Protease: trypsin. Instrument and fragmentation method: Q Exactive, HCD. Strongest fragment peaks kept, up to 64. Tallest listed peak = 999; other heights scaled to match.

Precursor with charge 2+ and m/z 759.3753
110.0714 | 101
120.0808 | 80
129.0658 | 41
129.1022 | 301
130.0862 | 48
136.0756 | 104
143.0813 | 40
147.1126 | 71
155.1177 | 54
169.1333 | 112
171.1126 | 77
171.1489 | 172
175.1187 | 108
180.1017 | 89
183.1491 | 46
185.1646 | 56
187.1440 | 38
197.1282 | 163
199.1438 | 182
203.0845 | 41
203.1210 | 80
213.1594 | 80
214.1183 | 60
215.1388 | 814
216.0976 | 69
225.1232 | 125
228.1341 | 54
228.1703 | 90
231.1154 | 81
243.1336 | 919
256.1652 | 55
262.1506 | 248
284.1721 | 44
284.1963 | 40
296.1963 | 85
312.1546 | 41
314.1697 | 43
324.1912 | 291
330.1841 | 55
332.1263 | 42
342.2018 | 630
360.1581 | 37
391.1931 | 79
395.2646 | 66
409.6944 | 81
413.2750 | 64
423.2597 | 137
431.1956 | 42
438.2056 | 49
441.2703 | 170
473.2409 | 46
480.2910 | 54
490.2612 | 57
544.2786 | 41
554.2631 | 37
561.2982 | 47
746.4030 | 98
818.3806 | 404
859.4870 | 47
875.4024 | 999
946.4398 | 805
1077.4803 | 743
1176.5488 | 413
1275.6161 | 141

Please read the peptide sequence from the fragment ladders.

Taking the precursor at m/z 759.3753 with its charge of 2+, we get a neutral mass of 1516.736 Da.

y series, C-terminal end first, starting from the mass of water plus a proton (19.018):
y1 175.1187: +156.1009 = R
y2 262.1506: +87.0319 = S
y3 391.1931: +129.0425 = E
y4 490.2612: +99.0681 = V
y5 561.2982: +71.0370 = A
y7 818.3806: +257.0824 = possibly C(+57.02) + P, or E + Q (order not shown)
y8 875.4024: +57.0218 = G
y9 946.4398: +71.0374 = A
y10 1077.4803: +131.0405 = M
y11 1176.5488: +99.0685 = V
y12 1275.6161: +99.0673 = V
Between the last y ion and the whole peptide (MH+): 242.13 = possibly E + L/I, or K + N (order not shown)

b ions: N-terminus first, starting mass one proton (1.007):
b2 243.1336: +242.1263 = possibly E + L/I, or K + N (order not shown)
b3 342.2018: +99.0682 = V
b4 441.2703: +99.0685 = V

The steps fix [242.1263 Da]VVMAG[257.0824 Da]AVESR, where a mass stands for residues that they leave open.

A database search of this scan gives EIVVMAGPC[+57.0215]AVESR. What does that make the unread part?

242.1263: EI, 242.127 by calculation
257.0824: PC[+57.0215], 257.083 by calculation
The peptide's calculated mass is 1516.738 Da.

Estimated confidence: 0.99
Peak identities: y8 875.4024 | b2 243.1336 | a2 215.1388 | y9 946.4398 | y10 1077.4803 | b3 342.2018 | y11 1176.5488 | y7 818.3806 | b3-18 324.1912 | y2 262.1506 | int VV 199.1438 | int VV-28 171.1489 | b4 441.2703 | y12 1275.6161 | b4-18 423.2597 | b2-18 225.1232 | y1 175.1187 | y7(2+) 409.6944 | int VM 231.1154 | int VM-28 203.1210 | int IV 213.1594 | y3 391.1931 | int AV 171.1126 | a4 413.2750 | y4 490.2612 | int IV-28 185.1646 | int VVM 330.1841 | y8(2+) 438.2056 | y5 561.2982 | int MA 203.0845 | int AG 129.0658